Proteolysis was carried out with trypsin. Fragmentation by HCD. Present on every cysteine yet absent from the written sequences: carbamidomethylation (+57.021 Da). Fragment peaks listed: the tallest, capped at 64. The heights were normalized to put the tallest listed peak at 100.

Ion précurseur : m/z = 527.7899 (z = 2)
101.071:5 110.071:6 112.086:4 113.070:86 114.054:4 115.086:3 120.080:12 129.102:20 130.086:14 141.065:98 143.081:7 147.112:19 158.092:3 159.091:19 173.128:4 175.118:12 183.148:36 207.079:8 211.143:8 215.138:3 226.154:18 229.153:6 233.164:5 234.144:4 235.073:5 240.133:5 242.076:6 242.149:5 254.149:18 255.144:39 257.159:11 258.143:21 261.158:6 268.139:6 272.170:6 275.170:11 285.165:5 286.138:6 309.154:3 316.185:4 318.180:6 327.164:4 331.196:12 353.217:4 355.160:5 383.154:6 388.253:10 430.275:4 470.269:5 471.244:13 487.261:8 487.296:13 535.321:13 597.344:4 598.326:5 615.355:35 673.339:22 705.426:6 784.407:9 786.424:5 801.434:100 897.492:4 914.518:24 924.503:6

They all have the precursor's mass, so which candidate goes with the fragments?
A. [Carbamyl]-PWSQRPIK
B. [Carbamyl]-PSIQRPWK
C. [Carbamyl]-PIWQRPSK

The answer is C. Ion matches (b and y): 3 for A, 3 for B and 9 for C.

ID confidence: 90%
Peaks accounted for:
immonium Q: 101.07
immonium R-17: 112.09
a1: 113.07
y1-18: 129.10
y1-17: 130.09
b1: 141.07
y1: 147.11
immonium W: 159.09
a2: 226.15
y2: 234.14
b2: 254.15
int(QR): 285.17
y3: 331.20
y4-17: 470.27
int(WQR): 471.24
y4: 487.30
y5-18: 597.34
y5-17: 598.33
y5: 615.36
y6-17: 784.41
y6: 801.43
y7-17: 897.49
y7: 914.52